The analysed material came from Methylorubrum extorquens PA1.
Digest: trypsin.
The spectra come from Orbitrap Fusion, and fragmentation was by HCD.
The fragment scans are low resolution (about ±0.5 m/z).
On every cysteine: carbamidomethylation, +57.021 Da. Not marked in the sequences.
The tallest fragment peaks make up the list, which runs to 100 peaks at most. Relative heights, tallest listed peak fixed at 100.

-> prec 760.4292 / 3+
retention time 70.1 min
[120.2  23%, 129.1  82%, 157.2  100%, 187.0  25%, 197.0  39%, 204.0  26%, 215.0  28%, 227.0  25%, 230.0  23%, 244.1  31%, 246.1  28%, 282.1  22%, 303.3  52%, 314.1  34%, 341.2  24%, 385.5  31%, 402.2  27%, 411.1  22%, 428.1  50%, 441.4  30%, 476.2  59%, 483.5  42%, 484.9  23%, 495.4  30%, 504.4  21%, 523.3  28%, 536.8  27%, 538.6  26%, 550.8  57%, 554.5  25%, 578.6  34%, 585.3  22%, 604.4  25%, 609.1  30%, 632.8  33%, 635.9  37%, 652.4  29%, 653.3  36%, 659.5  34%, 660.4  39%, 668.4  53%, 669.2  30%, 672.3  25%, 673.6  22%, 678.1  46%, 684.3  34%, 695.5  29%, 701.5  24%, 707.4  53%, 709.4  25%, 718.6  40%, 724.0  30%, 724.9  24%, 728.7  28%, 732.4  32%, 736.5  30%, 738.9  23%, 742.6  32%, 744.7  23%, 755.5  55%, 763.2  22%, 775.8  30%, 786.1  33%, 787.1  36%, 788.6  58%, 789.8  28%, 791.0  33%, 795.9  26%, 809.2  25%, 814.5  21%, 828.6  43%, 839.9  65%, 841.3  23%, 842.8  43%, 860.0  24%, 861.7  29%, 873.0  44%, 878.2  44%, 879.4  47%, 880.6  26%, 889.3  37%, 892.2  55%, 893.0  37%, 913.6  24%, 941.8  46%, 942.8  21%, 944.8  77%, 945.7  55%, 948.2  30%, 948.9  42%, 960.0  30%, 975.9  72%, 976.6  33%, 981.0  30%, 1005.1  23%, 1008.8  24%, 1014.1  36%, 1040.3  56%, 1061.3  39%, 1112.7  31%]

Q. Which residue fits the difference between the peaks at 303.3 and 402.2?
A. Peak-to-peak difference 98.9; matches valine (V), residue mass 99.1.

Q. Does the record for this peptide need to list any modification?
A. No, nothing to report.

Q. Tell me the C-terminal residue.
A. Lysine (K)

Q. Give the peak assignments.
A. y3+ +VGK = 303.3; y4+ +V = 402.2; y7+ +GSI = 659.5; y8+ +E = 788.6; y10+ +GV = 944.8; y13++ +SNA = 609.1; y19++ = 948.2; b13++ = 668.4; b17++ = 839.9; a2+ = 157.2; y19+++ or b12++ = 632.8; y8+ isotope = 789.8; y10+ isotope = 945.7

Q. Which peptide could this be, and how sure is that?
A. ALEAPIRQIASNAGVEGSIVVGK
Confidence: firm, 99%

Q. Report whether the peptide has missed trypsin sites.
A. 1 (after R7).

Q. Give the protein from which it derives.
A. Chaperonin GroEL (groEL, A0A1S1NYT7), residues 446 to 468 (other genes whose proteins hold it: 1).